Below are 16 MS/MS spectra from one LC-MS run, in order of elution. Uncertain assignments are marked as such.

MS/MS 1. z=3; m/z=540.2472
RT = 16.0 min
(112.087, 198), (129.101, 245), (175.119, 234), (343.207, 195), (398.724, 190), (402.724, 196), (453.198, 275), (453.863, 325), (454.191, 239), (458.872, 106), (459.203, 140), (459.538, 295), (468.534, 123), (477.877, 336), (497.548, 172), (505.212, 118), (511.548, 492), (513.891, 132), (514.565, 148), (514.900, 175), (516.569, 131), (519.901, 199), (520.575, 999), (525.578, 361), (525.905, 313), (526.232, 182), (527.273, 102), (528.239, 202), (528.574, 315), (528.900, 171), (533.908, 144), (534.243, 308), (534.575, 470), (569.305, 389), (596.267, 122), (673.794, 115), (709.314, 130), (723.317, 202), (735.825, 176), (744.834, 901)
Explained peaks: y1 +R = 175.119; y3 +PA = 343.207; y5 +PE = 569.305; y7++ +AR = 398.724; y11+++ = 459.538; parent-H2O+++ = 534.243; parent-NH3+++ = 534.575; imm(R-NH3) = 112.087
Hits:
1. LENRQEARPEPAR plus an iron(III) ion in place of three protons (+52.911 Da), site not determined: 0.40

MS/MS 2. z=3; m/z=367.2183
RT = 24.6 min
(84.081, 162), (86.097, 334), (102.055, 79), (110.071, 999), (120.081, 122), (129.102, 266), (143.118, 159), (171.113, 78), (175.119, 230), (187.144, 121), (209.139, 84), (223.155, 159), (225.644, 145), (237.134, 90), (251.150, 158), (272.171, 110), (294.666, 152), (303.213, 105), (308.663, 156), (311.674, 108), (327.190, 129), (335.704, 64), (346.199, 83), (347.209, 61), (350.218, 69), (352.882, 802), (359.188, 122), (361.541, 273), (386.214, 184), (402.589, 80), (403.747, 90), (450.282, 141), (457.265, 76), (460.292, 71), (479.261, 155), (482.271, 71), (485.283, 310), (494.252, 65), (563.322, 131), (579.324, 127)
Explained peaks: no assignments
Hits: no peptide assigned

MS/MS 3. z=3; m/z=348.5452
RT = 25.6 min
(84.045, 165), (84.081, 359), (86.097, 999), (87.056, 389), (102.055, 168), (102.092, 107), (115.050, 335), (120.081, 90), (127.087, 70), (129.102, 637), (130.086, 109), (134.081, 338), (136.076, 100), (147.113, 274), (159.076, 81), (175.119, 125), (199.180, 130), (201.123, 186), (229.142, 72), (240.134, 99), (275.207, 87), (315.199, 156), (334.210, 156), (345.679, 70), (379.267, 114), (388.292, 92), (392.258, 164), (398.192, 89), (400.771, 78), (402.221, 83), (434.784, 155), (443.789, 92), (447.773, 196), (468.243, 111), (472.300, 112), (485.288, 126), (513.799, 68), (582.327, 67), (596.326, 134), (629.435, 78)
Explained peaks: y1 +K = 147.113; y2 +K = 275.207; y3 +I = 388.292; y5 +LQ = 629.435; y6++ +K = 379.267; y7++ +E = 443.789; y8++ +G = 472.300; y1-H2O = 129.102; y1-NH3 = 130.086; y7-H2O++ = 434.784; imm(E-H2O) = 84.045; imm(K-NH3) = 84.081; imm(L/I) = 86.097; imm(E) = 102.055
Hits:
1. [Carbamyl]-GGEKLQIKK: 0.45
2. GGEK[Carbamyl]LQIKK: 0.40
The fragments leave the site open.

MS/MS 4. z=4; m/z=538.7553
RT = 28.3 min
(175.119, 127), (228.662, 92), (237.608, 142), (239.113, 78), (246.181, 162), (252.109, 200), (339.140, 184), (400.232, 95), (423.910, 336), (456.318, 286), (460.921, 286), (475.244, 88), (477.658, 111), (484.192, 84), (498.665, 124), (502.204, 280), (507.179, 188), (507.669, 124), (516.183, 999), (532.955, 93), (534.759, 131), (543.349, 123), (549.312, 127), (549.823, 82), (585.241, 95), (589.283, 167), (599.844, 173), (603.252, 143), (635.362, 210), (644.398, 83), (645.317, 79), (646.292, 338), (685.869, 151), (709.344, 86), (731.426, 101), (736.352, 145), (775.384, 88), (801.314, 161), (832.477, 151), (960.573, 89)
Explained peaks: y2 +VK = 246.181; y4 +PI = 456.318; y4++ = 228.662; y5 +S = 543.349; y6 +T = 644.398; y7 +S = 731.426; y8 +T = 832.477; y9 +K = 960.573; y11++ +TH = 599.844; y11+++ = 400.232; y12++ +A = 635.362; y12+++ = 423.910; y14++ +C[Trioxidation]E = 775.384; b2 +HN = 252.109; b3 +S = 339.140; b4 +Y = 502.204; b5 +T = 603.252; b4-H2O = 484.192; b5-H2O = 585.241; internal TH = 239.113
Hits:
1. HNSYTC[Trioxidation]EATHKTSTSPIVK: 0.90

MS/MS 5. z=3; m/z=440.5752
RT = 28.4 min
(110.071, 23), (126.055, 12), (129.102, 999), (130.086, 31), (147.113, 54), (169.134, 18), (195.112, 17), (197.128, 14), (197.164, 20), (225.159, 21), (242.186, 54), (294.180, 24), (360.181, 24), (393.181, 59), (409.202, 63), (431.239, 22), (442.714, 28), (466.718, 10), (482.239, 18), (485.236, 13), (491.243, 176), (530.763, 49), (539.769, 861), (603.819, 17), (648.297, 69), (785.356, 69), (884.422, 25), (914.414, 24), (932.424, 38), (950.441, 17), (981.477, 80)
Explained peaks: y1 +K = 147.113; y5 = 485.236; y6 +Y = 648.297; y7 +H = 785.356; y7++ = 393.181; y8 +V = 884.422; y8++ = 442.714; y9 +P = 981.477; y9++ = 491.243; y10++ +P = 539.769; y10+++ = 360.181; y11++ +K = 603.819; b2 +LK = 242.186; y1-H2O = 129.102; y1-NH3 = 130.086; y9-H2O++ = 482.239; y10-H2O++ = 530.763; b2-NH3 = 225.159; internal PV-CO = 169.134; internal PP = 195.112; internal PV = 197.128; internal PPV = 294.180; internal PPVH = 431.239; imm(H) = 110.071
Hits:
1. LKPPVHYN[Ammonia-loss]GPSK: 0.70

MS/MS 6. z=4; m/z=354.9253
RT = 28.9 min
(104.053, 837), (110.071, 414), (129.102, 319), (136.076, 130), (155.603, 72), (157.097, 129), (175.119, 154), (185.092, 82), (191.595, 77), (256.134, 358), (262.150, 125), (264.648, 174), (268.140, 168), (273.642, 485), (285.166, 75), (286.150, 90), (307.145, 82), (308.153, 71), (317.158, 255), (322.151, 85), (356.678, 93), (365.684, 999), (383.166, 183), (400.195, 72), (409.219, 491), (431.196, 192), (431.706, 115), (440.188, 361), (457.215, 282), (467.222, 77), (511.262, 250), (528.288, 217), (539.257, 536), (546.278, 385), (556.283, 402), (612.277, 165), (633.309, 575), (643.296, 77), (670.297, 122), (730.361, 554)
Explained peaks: y1 +R = 175.119; y2 +S = 262.150; y3 +F = 409.219; y4 +H = 546.278; y4++ = 273.642; y5 +S = 633.309; y5++ = 317.158; y6 +P = 730.361; y6++ = 365.684; b2 +QR = 285.166; b3 +N[Deamidated] = 400.195; b4 +G = 457.215; b5 +V = 556.283; y5-H2O++ = 308.153; y6-H2O++ = 356.678; b2-NH3 = 268.140; b3-NH3 = 383.166; b3-H2O++ = 191.595; b4-NH3 = 440.188; b5-NH3 = 539.257; b6-NH3 = 670.297; a5 = 528.288; internal GV-CO = 129.102; internal GV = 157.097; internal PS = 185.092; internal PSH = 322.151; imm(M) = 104.053; imm(H) = 110.071
Hits:
1. QRN[Deamidated]GVMPSHFSR: 0.99

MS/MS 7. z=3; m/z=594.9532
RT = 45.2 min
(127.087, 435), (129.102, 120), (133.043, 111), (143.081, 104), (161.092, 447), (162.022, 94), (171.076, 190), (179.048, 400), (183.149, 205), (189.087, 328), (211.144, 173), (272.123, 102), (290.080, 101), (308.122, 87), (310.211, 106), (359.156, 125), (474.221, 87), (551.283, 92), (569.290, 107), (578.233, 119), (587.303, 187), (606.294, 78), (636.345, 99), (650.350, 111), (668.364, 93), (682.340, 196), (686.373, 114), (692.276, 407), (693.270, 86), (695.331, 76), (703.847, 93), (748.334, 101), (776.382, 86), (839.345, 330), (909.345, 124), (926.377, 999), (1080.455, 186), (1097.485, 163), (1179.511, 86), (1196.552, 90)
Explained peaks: y1 +C[Carbamidomethyl] = 179.048; y4 +RNE = 578.233; y5 +N = 692.276; y6 +F = 839.345; y7 +S = 926.377; y8 +K[Carbamyl] = 1097.485; y9 +V = 1196.552; y11++ +PI = 703.847; b2 +TS = 189.087; b5 +TSP = 474.221; b6 +I = 587.303; b7 +V = 686.373; y2-H2O = 290.080; y7-NH3 = 909.345; y8-NH3 = 1080.455; y9-NH3 = 1179.511; y11-NH3++ = 695.331; b2-H2O = 171.076; b3-H2O = 272.123; b4-H2O = 359.156; b6-H2O = 569.290; b7-H2O = 668.364; a2 = 161.092; internal PI-CO = 183.149; internal PI = 211.144; internal PIV = 310.211; imm(C(cam)) = 133.043
Hits:
1. TSTSPIVK[Carbamyl]SFNRNEC[Carbamidomethyl]: 0.90

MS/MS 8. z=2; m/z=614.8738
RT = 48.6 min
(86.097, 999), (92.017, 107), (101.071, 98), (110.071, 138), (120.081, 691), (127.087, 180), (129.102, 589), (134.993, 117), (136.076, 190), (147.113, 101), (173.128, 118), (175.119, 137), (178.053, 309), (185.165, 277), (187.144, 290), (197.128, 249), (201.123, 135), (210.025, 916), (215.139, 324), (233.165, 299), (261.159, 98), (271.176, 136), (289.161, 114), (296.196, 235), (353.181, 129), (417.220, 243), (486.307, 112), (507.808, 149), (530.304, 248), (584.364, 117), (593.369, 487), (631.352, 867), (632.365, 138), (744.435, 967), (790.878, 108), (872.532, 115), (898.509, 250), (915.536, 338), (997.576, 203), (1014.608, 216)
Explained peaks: y1 +R = 175.119; y2 +N = 289.161; y3 +Q = 417.220; y4 +I = 530.304; y5 +T = 631.352; y6 +L = 744.435; y7 +K[Carbamyl] = 915.536; y8 +V = 1014.608; y8++ = 507.808; b2 +IT = 215.139; y7-NH3 = 898.509; y8-NH3 = 997.576; b2-H2O = 197.128; b3-H2O = 296.196; a2 = 187.144; internal TV-CO = 173.128; internal TV = 201.123; internal VK[Carbamyl] = 271.176; imm(L/I) = 86.097; imm(Q) = 101.071
Hits:
1. ITVK[Carbamyl]LTIQNR: 0.90

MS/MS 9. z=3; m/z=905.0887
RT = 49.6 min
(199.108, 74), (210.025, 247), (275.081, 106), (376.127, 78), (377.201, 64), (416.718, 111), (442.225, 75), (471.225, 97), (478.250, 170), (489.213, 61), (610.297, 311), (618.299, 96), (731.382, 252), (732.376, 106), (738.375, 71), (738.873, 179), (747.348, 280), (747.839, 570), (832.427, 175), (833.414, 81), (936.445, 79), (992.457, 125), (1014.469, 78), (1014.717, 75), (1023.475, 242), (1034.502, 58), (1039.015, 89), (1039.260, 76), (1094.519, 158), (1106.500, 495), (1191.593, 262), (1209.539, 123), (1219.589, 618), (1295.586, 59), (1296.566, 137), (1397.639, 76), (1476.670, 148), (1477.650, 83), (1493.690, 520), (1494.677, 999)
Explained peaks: y3 +TEK = 377.201; y4 +T = 478.250; y8 = 936.445; y9 +S = 1023.475; y10 +A = 1094.519; y11 +N[Deamidated] = 1209.539; y12 +S = 1296.566; y14 +PT = 1494.677; y14++ = 747.839; b4 = 471.225; b5 +F = 618.299; b6 +L = 731.382; b7 +T = 832.427; b7++ = 416.718; b8 +C[Carbamidomethyl] = 992.457; b9 +N = 1106.500; b10 +I = 1219.589; b10++ = 610.297; y14-H2O = 1476.670; y14-NH3 = 1477.650; a10 = 1191.593; internal PT = 199.108; internal C[Carbamidomethyl]N = 275.081; internal TC[Carbamidomethyl]N = 376.127; internal LTC[Carbamidomethyl]N = 489.213
Hits:
1. RNAEFLTC[Carbamidomethyl]NIPTSN[Deamidated]ASNNMVTTEK: 0.99

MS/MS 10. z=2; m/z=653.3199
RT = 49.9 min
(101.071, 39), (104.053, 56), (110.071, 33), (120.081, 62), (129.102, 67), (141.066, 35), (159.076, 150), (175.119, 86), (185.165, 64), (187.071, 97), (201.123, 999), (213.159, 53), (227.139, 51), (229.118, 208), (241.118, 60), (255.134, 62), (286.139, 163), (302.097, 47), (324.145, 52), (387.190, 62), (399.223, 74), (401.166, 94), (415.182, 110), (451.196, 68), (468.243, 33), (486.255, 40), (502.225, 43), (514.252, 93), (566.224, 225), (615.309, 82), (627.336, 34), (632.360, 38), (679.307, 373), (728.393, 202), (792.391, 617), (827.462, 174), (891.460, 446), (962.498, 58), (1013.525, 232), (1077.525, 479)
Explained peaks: y1 +R = 175.119; y3 +M[Oxidation]E = 451.196; y4 +D = 566.224; y5 +I = 679.307; y6 +L = 792.391; y7 +V = 891.460; y8 +A = 962.498; y9 +N[Deamidated] = 1077.525; b2 +DI = 229.118; b4 +N[Deamidated]A = 415.182; b5 +V = 514.252; b6 +L = 627.336; y4-CH4SO = 502.225; y5-CH4SO = 615.309; y6-CH4SO = 728.393; y7-CH4SO = 827.462; y9-CH4SO = 1013.525; a2 = 201.123; a4 = 387.190; a5 = 486.255; internal N[Deamidated]A-CO = 159.076; internal VL-CO = 185.165; internal N[Deamidated]A = 187.071; internal VL = 213.159; internal N[Deamidated]AV = 286.139; internal IN[Deamidated]AV = 399.223; imm(M) = 104.053
Hits:
1. DIN[Deamidated]AVLIDM[Oxidation]ER: 0.99

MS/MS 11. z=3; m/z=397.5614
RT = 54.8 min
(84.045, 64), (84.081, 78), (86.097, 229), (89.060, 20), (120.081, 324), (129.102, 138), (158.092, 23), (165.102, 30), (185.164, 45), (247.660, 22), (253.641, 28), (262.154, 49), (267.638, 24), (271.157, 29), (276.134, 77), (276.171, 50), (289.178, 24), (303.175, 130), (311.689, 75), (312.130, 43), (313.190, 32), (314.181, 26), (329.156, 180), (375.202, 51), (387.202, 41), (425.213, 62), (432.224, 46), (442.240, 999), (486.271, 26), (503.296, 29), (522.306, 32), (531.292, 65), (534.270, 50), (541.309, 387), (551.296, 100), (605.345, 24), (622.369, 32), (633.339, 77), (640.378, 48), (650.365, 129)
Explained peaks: y3 +N[Ammonia-loss]GR = 329.156; y4 +I = 442.240; y5 +V = 541.309; y5++ = 271.157; y6 +V = 640.378; y9++ +KFQ = 522.306; b2 +FK = 276.171; b4 +FQ = 551.296; b5 +V = 650.365; y1-NH3 = 158.092; y3-NH3 = 312.130; y4-NH3 = 425.213; b4-NH3 = 534.270; b4-NH3++ = 267.638; b5-NH3 = 633.339; a5 = 622.369; internal FQ = 276.134; internal FQV = 375.202; internal KFQV = 503.296; imm(Q-NH3) = 84.045; imm(K-NH3) = 84.081; imm(L/I) = 86.097; imm(F) = 120.081
Hits:
1. FKFQVVIN[Ammonia-loss]GR: 0.70

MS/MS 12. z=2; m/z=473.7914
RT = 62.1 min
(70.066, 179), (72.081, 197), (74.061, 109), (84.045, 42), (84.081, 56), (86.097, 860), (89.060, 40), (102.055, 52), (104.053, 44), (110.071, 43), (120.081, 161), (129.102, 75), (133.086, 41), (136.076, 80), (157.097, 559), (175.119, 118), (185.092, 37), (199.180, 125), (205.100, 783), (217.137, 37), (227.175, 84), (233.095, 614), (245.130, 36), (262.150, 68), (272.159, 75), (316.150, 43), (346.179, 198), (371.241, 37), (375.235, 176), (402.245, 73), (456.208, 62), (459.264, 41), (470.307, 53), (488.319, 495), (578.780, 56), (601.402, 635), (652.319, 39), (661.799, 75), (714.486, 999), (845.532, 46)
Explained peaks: y1 +R = 175.119; y3 +SL = 375.235; y4 +L = 488.319; y5 +L = 601.402; y6 +L = 714.486; y7 +M = 845.532; b2 +TM = 233.095; b3 +L = 346.179; b4 +L = 459.264; y4-H2O = 470.307; a1 = 74.061; a2 = 205.100; internal LL-CO = 199.180; internal ML-CO = 217.137; internal LL = 227.175; internal ML = 245.130; imm(L/I) = 86.097; imm(M) = 104.053
Hits:
1. TMLLLSLR: 0.70

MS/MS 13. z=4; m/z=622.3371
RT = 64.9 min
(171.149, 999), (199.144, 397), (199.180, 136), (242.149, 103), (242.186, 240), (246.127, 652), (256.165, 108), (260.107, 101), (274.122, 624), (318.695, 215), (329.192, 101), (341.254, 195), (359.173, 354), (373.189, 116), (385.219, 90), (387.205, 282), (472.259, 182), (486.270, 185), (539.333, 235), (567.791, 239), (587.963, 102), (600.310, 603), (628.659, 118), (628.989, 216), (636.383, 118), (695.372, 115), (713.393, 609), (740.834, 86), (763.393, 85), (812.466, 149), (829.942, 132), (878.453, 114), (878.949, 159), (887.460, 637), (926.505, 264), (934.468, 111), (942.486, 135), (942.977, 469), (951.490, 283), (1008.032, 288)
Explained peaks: y3 +HTK = 385.219; y4 +T = 486.270; y5 +N = 600.310; y7 +VI = 812.466; y8 +N = 926.505; y15++ = 829.942; y17++ +QN[Deamidated] = 951.490; y18++ +I = 1008.032; y20+++ +C[Carbamidomethyl]L = 763.393; b2 +VV = 199.144; b3 +C[Carbamidomethyl] = 359.173; b4 +L = 472.259; b6 +IQ = 713.393; b16++ = 887.460; y17-H2O++ = 942.486; y17-NH3++ = 942.977; b16-H2O++ = 878.453; b16-NH3++ = 878.949; a2 = 171.149; internal IQ = 242.149; internal C[Carbamidomethyl]L-CO = 246.127; internal VC[Carbamidomethyl] = 260.107; internal C[Carbamidomethyl]L = 274.122; internal VC[Carbamidomethyl]L = 373.189; internal C[Carbamidomethyl]LI = 387.205
Hits:
1. VVC[Carbamidomethyl]LIQN[Deamidated]GSFKEALNVINTHTK: 0.85

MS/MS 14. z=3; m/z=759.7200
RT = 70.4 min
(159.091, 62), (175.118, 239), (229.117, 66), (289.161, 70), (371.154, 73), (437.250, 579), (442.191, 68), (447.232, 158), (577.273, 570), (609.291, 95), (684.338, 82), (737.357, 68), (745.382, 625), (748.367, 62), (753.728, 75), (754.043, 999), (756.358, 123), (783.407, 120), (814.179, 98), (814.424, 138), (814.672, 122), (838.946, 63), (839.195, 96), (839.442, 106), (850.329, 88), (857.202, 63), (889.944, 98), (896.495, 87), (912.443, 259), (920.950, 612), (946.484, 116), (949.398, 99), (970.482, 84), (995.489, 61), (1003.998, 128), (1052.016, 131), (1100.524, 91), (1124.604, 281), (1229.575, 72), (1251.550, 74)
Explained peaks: y1 +R = 175.118; y3 +VY = 437.250; y6 +QGD = 737.357; y7++ +R = 447.232; y9++ +ME = 577.273; y15++ = 889.944; y16++ +I = 946.484; y17++ +D = 1003.998; b6 = 684.338; b7 +V = 783.407; b8 +L = 896.495; b10 +ID = 1124.604; b16++ = 920.950; b17++ +V = 970.482; b18++ +Y = 1052.016; y10-NH3 = 1251.550; y17-NH3++ = 995.489; b16-NH3++ = 912.443; parent-NH3+++ = 754.043; internal DI = 229.117
Hits:
1. [Carbamyl]-ARDINAVLIDMERQGDVYR: 0.50

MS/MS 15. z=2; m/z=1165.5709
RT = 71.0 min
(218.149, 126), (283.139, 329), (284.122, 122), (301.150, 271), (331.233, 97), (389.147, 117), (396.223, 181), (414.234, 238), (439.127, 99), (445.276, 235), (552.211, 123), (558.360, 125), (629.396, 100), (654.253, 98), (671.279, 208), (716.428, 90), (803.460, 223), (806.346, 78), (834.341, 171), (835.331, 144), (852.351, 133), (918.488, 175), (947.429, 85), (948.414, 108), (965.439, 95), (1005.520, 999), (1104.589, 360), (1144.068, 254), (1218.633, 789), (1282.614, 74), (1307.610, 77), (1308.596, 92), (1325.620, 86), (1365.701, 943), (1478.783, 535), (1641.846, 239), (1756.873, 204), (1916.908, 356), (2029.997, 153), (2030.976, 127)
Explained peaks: y2 +AK = 218.149; y3 +L = 331.233; y4 +N = 445.276; y5 +L = 558.360; y6 +A = 629.396; y7 +S = 716.428; y8 +S = 803.460; y9 +D = 918.488; y10 +S = 1005.520; y11 +V = 1104.589; y12 +N = 1218.633; y13 +F = 1365.701; y14 +L = 1478.783; y15 +Y = 1641.846; y16 +D = 1756.873; y17 +C[Carbamidomethyl] = 1916.908; y18 +I = 2029.997; b2 +EK[Carbamyl] = 301.150; b3 +I = 414.234; b6 +C[Carbamidomethyl]DY = 852.351; b7 +L = 965.439; b10 +FNV = 1325.620; b2-H2O = 283.139; b2-NH3 = 284.122; b3-H2O = 396.223; b5-H2O = 671.279; b6-H2O = 834.341; b6-NH3 = 835.331; b7-H2O = 947.429; b7-NH3 = 948.414; b10-H2O = 1307.610; b10-NH3 = 1308.596; internal IC[Carbamidomethyl]D = 389.147; internal C[Carbamidomethyl]DY = 439.127; internal IC[Carbamidomethyl]DY = 552.211
Hits:
1. EK[Carbamyl]IC[Carbamidomethyl]DYLFNVSDSSALNLAK: 0.90

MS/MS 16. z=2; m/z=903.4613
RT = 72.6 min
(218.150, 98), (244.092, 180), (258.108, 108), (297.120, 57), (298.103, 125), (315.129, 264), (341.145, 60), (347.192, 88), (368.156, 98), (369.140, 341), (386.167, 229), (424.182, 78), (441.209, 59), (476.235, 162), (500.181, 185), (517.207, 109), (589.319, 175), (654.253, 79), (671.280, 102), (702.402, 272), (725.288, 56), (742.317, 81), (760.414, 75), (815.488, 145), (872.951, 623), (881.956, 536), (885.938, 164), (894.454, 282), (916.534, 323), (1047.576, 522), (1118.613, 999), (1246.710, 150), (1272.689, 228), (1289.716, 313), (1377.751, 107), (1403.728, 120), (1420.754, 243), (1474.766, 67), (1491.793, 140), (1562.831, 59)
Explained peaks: y2 +AK = 218.150; y3 +E = 347.192; y4 +E = 476.235; y5 +L = 589.319; y6 +L = 702.402; y7 +I = 815.488; y8 +T = 916.534; y9 +M = 1047.576; y10 +A = 1118.613; y11 +K[Carbamyl] = 1289.716; y12 +M = 1420.754; y13 +A = 1491.793; y14 +A = 1562.831; b2 +QD = 244.092; b3 +A = 315.129; b4 +A = 386.167; b5 +M = 517.207; y11-NH3 = 1272.689; y12-NH3 = 1403.728; y13-NH3 = 1474.766; b3-H2O = 297.120; b3-NH3 = 298.103; b4-H2O = 368.156; b4-NH3 = 369.140; b5-NH3 = 500.181; b6-NH3 = 671.280; b7-NH3 = 742.317; parent-H2O++ = 894.454; internal DAA = 258.108
Hits:
1. QDAAMK[Carbamyl]AMTILLEEAK: 0.90

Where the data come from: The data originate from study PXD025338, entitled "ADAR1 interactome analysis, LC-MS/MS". Source species: Homo sapiens. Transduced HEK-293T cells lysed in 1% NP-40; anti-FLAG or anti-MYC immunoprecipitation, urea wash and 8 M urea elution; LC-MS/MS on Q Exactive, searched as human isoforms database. Experimental condition: strain: HEK-293T; material: cells. For digestion, trypsin was used. Fragmentation was carried out by HCD, with Q Exactive as the instrument.